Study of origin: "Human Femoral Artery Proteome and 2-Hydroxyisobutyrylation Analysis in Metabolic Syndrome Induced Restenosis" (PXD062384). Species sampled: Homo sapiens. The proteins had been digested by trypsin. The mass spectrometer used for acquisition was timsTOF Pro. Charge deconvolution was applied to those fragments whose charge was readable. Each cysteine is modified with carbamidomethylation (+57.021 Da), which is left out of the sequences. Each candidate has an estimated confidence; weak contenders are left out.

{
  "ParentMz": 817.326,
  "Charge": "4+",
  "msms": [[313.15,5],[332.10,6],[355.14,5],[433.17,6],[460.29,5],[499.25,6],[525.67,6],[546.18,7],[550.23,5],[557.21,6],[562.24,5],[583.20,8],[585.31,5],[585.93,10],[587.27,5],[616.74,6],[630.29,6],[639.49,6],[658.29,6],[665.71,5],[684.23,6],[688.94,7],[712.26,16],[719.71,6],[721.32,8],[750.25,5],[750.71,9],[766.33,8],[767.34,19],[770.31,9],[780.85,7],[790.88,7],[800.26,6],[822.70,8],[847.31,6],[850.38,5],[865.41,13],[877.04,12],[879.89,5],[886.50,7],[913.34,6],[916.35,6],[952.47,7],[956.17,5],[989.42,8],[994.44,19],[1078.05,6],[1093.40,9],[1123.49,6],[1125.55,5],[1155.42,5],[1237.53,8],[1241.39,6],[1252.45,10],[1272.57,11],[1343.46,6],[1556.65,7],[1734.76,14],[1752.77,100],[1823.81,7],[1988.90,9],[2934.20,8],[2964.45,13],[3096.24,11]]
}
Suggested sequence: GNCFCYGHASECAPVDGFNEEVEGMVHGH [probable]
Bond coverage: 10 of 28 | Measured neutral mass: 3265.275 Da | Peptide ends: one end was not made by the enzyme
Assigned peaks: 1752.77 y(16) | 994.44 y(9) | 1734.76 y(16)-H2O | 865.41 y(8) | 770.31 y(14)-NH3 2+ | 1237.53 y(11) | 766.33 y(7) | 721.32 y(13) 2+ | 1823.81 y(17) | 1556.65 y(14) | 913.34 b(16) 2+ | 1123.49 y(10) | 847.31 b(15)-NH3 2+ | 332.10 b(3) | 630.29 int PVDGFN | 562.24 y(10) 2+